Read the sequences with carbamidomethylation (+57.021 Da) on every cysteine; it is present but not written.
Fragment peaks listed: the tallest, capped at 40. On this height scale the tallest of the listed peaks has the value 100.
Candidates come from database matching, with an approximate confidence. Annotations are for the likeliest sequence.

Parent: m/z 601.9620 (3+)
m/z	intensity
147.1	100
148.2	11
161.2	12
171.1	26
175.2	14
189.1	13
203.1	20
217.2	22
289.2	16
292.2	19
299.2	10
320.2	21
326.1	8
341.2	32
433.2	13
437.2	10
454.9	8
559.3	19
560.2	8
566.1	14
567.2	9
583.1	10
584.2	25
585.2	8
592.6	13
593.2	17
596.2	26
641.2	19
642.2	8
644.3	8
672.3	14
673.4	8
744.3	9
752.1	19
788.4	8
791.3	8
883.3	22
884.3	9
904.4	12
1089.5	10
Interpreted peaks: {"147.1": "y1+ +K", "641.2": "y12++", "292.2": "b2+ +CM", "566.1": "b10++", "299.2": "y3-H2O+", "341.2": "y10-H2O+++", "584.2": "y11++ or y5-H2O+", "744.3": "y7+ or b13++", "596.2": "p-H2O+++"}
Hits:
1) CMMTLQGHTAAVWAVK - probable, 90%
Elemental formula: C78H126N22O21S3 | Monoisotopic mass: 1802.8630 Da | Bonds covered: 4 of 15 | Organism: Mus musculus | Residues whose order the peaks leave open: C1-M2, M3-T4, L5-A10, A11-V15

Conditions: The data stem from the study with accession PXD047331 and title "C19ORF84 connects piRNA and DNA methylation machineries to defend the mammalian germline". The sample is from Mus musculus. Protease for the digest: trypsin. How were the spectra acquired? On Orbitrap Fusion Lumos, using HCD. Fragment tolerance: 0.5 m/z.